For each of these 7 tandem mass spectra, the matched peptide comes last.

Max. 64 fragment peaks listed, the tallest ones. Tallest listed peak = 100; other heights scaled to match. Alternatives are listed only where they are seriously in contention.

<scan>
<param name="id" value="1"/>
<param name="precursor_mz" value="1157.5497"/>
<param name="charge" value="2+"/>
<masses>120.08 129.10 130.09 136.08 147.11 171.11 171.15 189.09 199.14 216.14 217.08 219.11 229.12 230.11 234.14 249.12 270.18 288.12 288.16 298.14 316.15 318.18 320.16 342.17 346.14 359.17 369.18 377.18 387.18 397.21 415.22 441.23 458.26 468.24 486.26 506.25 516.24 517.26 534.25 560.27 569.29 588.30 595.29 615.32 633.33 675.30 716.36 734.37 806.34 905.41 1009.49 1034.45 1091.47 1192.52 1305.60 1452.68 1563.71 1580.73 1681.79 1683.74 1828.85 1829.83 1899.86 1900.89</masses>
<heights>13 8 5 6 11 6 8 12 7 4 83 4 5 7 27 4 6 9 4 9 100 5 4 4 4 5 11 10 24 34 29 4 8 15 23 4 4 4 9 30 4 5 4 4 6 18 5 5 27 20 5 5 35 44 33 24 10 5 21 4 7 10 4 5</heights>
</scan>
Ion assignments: 147.11 is y1+ +K | 234.14 is y2+ +S | 397.21 is y3+ +Y | 560.27 is y4+ +Y | 675.30 is y5+ +D | 806.34 is y6+ +M | 905.41 is y7+ +V | 1034.45 is y8+ +E | 1091.47 is y9+ +G | 1192.52 is y10+ +T | 1305.60 is y11+ +L | 1452.68 is y12+ +F | 1580.73 is y13+ +Q | 1681.79 is y14+ +T | 1828.85 is y15+ +F | 217.08 is b2+ +SE | 316.15 is b3+ +V | 415.22 is b4+ +V | 486.26 is b5+ +A | 734.37 is b7+ +FT | 1009.49 is b9+ +QF | 129.10 is y1-H2O+ | 130.09 is y1-NH3+ | 216.14 is y2-H2O+ | 1563.71 is y13-NH3+ | 298.14 is b3-H2O+ | 468.24 is b5-H2O+ | 716.36 is b7-H2O+ | 189.09 is a2+ | 288.16 is a3+ | 458.26 is a5+ | 171.11 is VA internal | 171.15 is VV-CO internal | 199.14 is VV internal | 219.11 is AF internal | 229.12 is EV internal | 230.11 is TQ internal | 249.12 is FT internal | 270.18 is VVA internal | 288.12 is TGE internal | 318.18 is VAF internal | 320.16 is AFT internal | 346.14 is VMD internal | 359.17 is FTQ-H2O internal | 377.18 is FTQ internal | 120.08 is F immonium | 136.08 is Y immonium
Suggested sequence: SEVVAFTQFLTGEVMDYYSK (prob. 99%)
Explained intensity: 87%

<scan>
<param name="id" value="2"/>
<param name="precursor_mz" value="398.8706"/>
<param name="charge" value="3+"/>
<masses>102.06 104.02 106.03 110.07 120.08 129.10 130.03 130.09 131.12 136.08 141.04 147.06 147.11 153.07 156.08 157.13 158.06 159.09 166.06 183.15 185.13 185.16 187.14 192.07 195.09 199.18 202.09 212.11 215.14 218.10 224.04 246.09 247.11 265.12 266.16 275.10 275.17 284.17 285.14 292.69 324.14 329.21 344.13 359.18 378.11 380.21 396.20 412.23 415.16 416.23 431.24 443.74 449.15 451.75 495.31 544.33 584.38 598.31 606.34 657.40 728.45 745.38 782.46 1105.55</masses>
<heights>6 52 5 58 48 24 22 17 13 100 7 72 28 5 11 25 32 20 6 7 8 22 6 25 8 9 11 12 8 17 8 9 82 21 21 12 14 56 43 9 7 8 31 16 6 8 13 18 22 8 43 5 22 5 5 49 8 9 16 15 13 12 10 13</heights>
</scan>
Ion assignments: 147.11 is y1+ +K | 284.17 is y2+ +H | 431.24 is y3+ +F | 544.33 is y4+ +L | 657.40 is y5+ +L | 329.21 is y5++ | 728.45 is y6+ +A | 451.75 is y7++ +C[+71.0371] | 129.10 is y1-H2O+ | 130.09 is y1-NH3+ | 266.16 is y2-H2O+ | 275.10 is b2-H2O+ | 449.15 is b3-H2O+ | 102.06 is a1+ | 265.12 is a2+ | 359.18 is C[+71.0371]AL internal | 110.07 is H immonium | 120.08 is F immonium | 136.08 is Y immonium
Suggested sequence: EYC[+71.0371]ALLFHK (prob. 90%)

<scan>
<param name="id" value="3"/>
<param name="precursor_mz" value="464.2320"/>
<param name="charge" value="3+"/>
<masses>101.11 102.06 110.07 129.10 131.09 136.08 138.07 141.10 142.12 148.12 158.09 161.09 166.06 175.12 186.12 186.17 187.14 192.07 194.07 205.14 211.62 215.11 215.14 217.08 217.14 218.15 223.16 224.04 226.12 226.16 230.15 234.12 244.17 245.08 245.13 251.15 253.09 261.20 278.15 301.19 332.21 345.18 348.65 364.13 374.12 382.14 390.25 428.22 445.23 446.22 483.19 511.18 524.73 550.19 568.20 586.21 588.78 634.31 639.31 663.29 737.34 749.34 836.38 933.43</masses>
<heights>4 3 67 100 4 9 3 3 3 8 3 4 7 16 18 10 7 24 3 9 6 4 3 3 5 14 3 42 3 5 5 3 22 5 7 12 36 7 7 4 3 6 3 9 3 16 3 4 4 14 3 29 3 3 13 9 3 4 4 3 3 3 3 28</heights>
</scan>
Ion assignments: 390.25 is y3+ +RKS | 634.31 is y5+ +ED | 749.34 is y6+ +D | 836.38 is y7+ +S | 933.43 is y8+ +P | 524.73 is y9++ +D | 588.78 is y10++ +K | 639.31 is y11++ +T | 215.14 is b2+ +LT | 187.14 is a2+ | 101.11 is K immonium | 102.06 is E immonium
Suggested sequence: LTKDPSDEDRKS (prob. 90%)
Explained intensity: 10%

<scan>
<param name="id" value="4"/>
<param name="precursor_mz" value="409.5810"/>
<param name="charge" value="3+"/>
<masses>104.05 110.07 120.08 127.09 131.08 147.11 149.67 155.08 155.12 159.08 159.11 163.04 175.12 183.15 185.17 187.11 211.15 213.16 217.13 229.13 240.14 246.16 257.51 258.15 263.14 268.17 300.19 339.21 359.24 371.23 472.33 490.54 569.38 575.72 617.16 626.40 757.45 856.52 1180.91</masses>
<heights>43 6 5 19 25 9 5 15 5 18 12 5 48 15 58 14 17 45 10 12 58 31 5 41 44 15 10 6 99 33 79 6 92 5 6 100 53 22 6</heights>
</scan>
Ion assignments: 175.12 is y1+ +R | 246.16 is y2+ +A | 359.24 is y3+ +L | 472.33 is y4+ +L | 569.38 is y5+ +P | 626.40 is y6+ +G | 757.45 is y7+ +M | 856.52 is y8+ +V | 159.08 is b2+ +AS | 258.15 is b3+ +V | 371.23 is b4+ +L | 229.13 is y2-NH3+ | 240.14 is b3-H2O+ | 131.08 is a2+ | 127.09 is GP-CO internal | 155.08 is GP internal | 159.11 is SV-CO internal | 183.15 is PL-CO internal | 185.17 is VL-CO internal | 187.11 is SV internal | 211.15 is PL internal | 213.16 is VL internal | 268.17 is GPL internal | 300.19 is SVL internal | 104.05 is M immonium
Suggested sequence: ASVLVMGPLLAR (prob. 99%)
Explained intensity: 89%

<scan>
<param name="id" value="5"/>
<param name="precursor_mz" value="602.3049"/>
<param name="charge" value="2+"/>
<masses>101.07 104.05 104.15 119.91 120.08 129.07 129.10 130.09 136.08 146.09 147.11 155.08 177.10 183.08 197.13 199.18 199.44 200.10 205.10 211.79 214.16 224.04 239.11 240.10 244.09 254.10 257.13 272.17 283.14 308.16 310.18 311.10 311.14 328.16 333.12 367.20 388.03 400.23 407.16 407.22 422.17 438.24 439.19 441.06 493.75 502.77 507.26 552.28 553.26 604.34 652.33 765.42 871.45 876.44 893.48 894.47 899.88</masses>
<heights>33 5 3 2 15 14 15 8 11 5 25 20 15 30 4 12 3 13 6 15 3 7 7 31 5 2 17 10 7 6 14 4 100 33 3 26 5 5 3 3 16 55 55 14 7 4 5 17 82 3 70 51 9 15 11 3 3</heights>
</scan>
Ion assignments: 147.11 is y1+ +K | 310.18 is y2+ +Y | 367.20 is y3+ +G | 438.24 is y4+ +A | 553.26 is y5+ +D | 652.33 is y6+ +V | 765.42 is y7+ +L | 893.48 is y8+ +Q | 183.08 is b2+ +[-17.0265]-QA | 311.14 is b3+ +Q | 439.19 is b4+ +Q | 552.28 is b5+ +L | 129.10 is y1-H2O+ | 130.09 is y1-NH3+ | 876.44 is y8-NH3+ | 422.17 is b4-NH3+ | 155.08 is a2+ | 283.14 is a3+ | 129.07 is AG internal | 200.10 is AQ internal | 244.09 is DAG internal | 257.13 is QQ internal | 328.16 is AQQ internal | 407.16 is DAGY internal | 101.07 is Q immonium | 136.08 is Y immonium
Suggested sequence: [-17.0265]-QAQQLVDAGYK (prob. 99%)
Explained intensity: 78%

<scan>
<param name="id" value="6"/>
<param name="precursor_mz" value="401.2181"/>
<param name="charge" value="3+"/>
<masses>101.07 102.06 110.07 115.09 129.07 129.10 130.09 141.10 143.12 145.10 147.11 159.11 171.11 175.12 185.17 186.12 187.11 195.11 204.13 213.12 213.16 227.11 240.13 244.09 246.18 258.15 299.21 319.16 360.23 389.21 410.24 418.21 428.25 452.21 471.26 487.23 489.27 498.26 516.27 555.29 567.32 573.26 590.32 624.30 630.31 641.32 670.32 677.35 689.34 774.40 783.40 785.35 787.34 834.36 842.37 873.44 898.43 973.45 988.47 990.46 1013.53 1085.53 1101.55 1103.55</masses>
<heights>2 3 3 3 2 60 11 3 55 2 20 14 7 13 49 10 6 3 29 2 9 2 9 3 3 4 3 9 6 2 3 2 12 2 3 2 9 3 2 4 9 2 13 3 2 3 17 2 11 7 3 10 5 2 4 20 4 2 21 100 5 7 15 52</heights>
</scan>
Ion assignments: 147.11 is y1+ +K | 246.18 is y2+ +V | 360.23 is y3+ +N | 489.27 is y4+ +E | 590.32 is y5+ +T | 677.35 is y6+ +S | 774.40 is y7+ +P | 516.27 is y9++ +KE | 171.11 is b2+ +GL | 299.21 is b3+ +K | 428.25 is b4+ +E | 129.10 is y1-H2O+ | 130.09 is y1-NH3+ | 471.26 is y4-H2O+ | 1013.53 is y9-H2O+ | 141.10 is b3-H2O++ | 410.24 is b4-H2O+ | 143.12 is a2+ | 102.06 is E immonium
Suggested sequence: GLKEPSTENVK (prob. 99%)
Explained intensity: 32%

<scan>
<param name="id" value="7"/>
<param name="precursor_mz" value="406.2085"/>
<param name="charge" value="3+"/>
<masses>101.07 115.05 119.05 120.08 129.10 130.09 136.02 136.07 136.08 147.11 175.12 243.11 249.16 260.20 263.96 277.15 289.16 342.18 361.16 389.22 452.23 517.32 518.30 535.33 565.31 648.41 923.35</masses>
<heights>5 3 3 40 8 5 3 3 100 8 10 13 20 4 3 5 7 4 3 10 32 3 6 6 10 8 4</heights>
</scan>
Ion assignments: 175.12 is y1+ +R | 289.16 is y2+ +N | 452.23 is y3+ +Y | 565.31 is y4+ +L | 115.05 is b2+ +GG | 243.11 is b3+ +Q | 342.18 is b4+ +V | 249.16 is LY-CO internal | 277.15 is LY internal | 101.07 is Q immonium | 120.08 is F immonium | 136.08 is Y immonium
Suggested sequence: GGQVYFLYNR (prob. 99%)
Explained intensity: 76%

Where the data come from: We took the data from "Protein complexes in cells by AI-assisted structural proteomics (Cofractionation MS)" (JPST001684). Biological source: Bacillus subtilis subsp. subtilis str. 168. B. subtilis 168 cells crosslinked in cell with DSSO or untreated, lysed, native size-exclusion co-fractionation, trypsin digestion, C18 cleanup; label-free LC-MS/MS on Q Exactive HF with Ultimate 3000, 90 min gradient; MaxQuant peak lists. Proteins were cut into peptides with trypsin.